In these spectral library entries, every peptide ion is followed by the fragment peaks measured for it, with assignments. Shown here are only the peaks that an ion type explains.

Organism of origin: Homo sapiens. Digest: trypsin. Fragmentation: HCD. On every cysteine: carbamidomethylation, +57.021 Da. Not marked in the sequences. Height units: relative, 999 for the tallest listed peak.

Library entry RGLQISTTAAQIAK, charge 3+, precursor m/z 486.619
m/z 101.071 intensité 556 <Imm-Q>,
m/z 129.102 intensité 655 <y1-H2O>,
m/z 130.086 intensité 308 <y1-NH3>,
m/z 147.113 intensité 339 <y1>,
m/z 201.123 intensité 132 <y2-NH3>,
m/z 218.150 intensité 188 <y2>,
m/z 228.138 intensité 222 <b4++>,
m/z 271.140 intensité 106 <internal-AAQ>,
m/z 327.212 intensité 109 <b3>,
m/z 328.197 intensité 82 <b6++>,
m/z 384.224 intensité 80 <internal-AAQI>,
m/z 427.276 intensité 100 <a4>,
m/z 455.271 intensité 999 <b4>,
m/z 530.329 intensité 211 <y5>,
m/z 540.364 intensité 185 <a5>,
m/z 568.359 intensité 281 <b5>,
m/z 601.366 intensité 249 <y6>,
m/z 702.412 intensité 182 <y7>,
m/z 738.418 intensité 89 <b7-H2O>,
m/z 756.428 intensité 91 <b7>,
m/z 803.459 intensité 234 <y8>,
m/z 890.482 intensité 112 <y9>
Certainty: 99%

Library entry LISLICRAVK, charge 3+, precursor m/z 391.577
m/z 129.102 intensité 289 <y1-H2O>,
m/z 130.086 intensité 299 <y1-NH3>,
m/z 147.112 intensité 368 <y1>,
m/z 199.180 intensité 999 <a2>,
m/z 227.175 intensité 150 <b2>,
m/z 296.197 intensité 66 <b3-H2O>,
m/z 314.207 intensité 41 <b3>,
m/z 373.719 intensité 218 <y6++>,
m/z 430.263 intensité 131 <y7++>,
m/z 464.779 intensité 40 <y8-H2O++>,
m/z 473.323 intensité 51 <y4>,
m/z 473.777 intensité 708 <y8++>,
m/z 530.317 intensité 177 <y9++>,
m/z 616.320 intensité 60 <y5-NH3>,
m/z 633.349 intensité 466 <y5>,
m/z 729.411 intensité 76 <y6-NH3>,
m/z 746.433 intensité 643 <y6>,
m/z 859.513 intensité 73 <y7>,
m/z 946.538 intensité 137 <y8>
Certainty: 99%

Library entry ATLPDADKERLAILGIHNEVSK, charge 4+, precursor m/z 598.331
m/z 110.071 intensité 65 <Imm-H>,
m/z 129.102 intensité 92 <y1-H2O>,
m/z 130.086 intensité 51 <y1-NH3>,
m/z 145.097 intensité 126 <a2>,
m/z 147.113 intensité 80 <y1>,
m/z 155.081 intensité 89 <b2-H2O>,
m/z 173.092 intensité 186 <b2>,
m/z 185.092 intensité 42 <internal-PD-CO>,
m/z 187.144 intensité 88 <internal-TL-CO>,
m/z 201.123 intensité 48 <internal-EV-CO>,
m/z 213.087 intensité 103 <internal-PD>,
m/z 215.139 intensité 24 <internal-TL>,
m/z 216.134 intensité 32 <y2-H2O>,
m/z 229.118 intensité 25 <internal-EV>,
m/z 234.144 intensité 119 <y2>,
m/z 268.165 intensité 226 <b3-H2O>,
m/z 284.124 intensité 35 <internal-PDA>,
m/z 333.213 intensité 37 <y3>,
m/z 357.182 intensité 91 <y6++>,
m/z 399.151 intensité 57 <internal-PDAD>,
m/z 413.723 intensité 23 <y7++>,
m/z 442.235 intensité 38 <y8++>,
m/z 527.038 intensité 408 <y19++++>,
m/z 527.289 intensité 408 <y19++++ isotope>,
m/z 569.668 intensité 30 <y15+++>,
m/z 576.298 intensité 83 <y5>,
m/z 631.689 intensité 111 <y17+++>,
m/z 670.031 intensité 137 <y18+++>,
m/z 702.383 intensité 999 <y19+++>,
m/z 713.356 intensité 104 <y6>,
m/z 740.077 intensité 95 <y20+++>,
m/z 789.951 intensité 24 <y14++>,
m/z 853.998 intensité 53 <y15++>,
m/z 883.463 intensité 133 <y8>,
m/z 911.511 intensité 30 <y16++>,
m/z 947.028 intensité 80 <y17++>,
m/z 1004.546 intensité 88 <y18++>,
m/z 1053.075 intensité 30 <y19++>
Certainty: 99%

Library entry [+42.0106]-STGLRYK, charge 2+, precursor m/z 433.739
m/z 102.055 intensité 171 <a1>,
m/z 129.102 intensité 389 <y1-H2O>,
m/z 130.050 intensité 159 <b1>,
m/z 130.086 intensité 206 <y1-NH3>,
m/z 131.081 intensité 47 <internal-TG-CO>,
m/z 136.076 intensité 205 <Imm-Y>,
m/z 147.113 intensité 359 <y1>,
m/z 159.076 intensité 86 <internal-TG>,
m/z 213.087 intensité 245 <b2-H2O>,
m/z 270.109 intensité 109 <b3-H2O>,
m/z 288.120 intensité 59 <b3>,
m/z 310.178 intensité 56 <y2>,
m/z 318.695 intensité 223 <y5++>,
m/z 360.214 intensité 124 <y6-H2O++>,
m/z 369.219 intensité 738 <y6++>,
m/z 424.732 intensité 139 <parent-H2O++>,
m/z 466.276 intensité 132 <y3>,
m/z 557.304 intensité 119 <b5>,
m/z 562.330 intensité 47 <y4-NH3>,
m/z 579.361 intensité 312 <y4>,
m/z 619.356 intensité 89 <y5-NH3>,
m/z 636.383 intensité 999 <y5>,
m/z 692.372 intensité 60 <a6>,
m/z 720.375 intensité 100 <b6>,
m/z 737.430 intensité 451 <y6>
Certainty: 99%

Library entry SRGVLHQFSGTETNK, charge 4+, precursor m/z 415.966
m/z 101.071 intensité 186 <Imm-Q>,
m/z 102.055 intensité 267 <Imm-E>,
m/z 110.071 intensité 555 <Imm-H>,
m/z 120.081 intensité 572 <Imm-F>,
m/z 129.102 intensité 999 <y1-H2O>,
m/z 130.086 intensité 471 <y1-NH3>,
m/z 147.113 intensité 529 <y1>,
m/z 261.156 intensité 208 <y2>,
m/z 325.690 intensité 236 <b6++>,
m/z 345.176 intensité 84 <y3-NH3>,
m/z 362.203 intensité 405 <y3>,
m/z 389.720 intensité 919 <b7++>,
m/z 400.228 intensité 146 <b4>,
m/z 411.461 intensité 109 <parent-H2O++++>,
m/z 463.253 intensité 295 <b8++>,
m/z 473.235 intensité 276 <y13+++>,
m/z 485.319 intensité 130 <a5>,
m/z 491.245 intensité 199 <y4>,
m/z 497.765 intensité 224 <b9-H2O++>,
m/z 506.769 intensité 173 <b9++>,
m/z 513.314 intensité 346 <b5>,
m/z 526.275 intensité 141 <b10-H2O++>,
m/z 535.280 intensité 177 <b10++>,
m/z 576.799 intensité 188 <b11-H2O++>,
m/z 650.374 intensité 433 <b6>
Certainty: 99%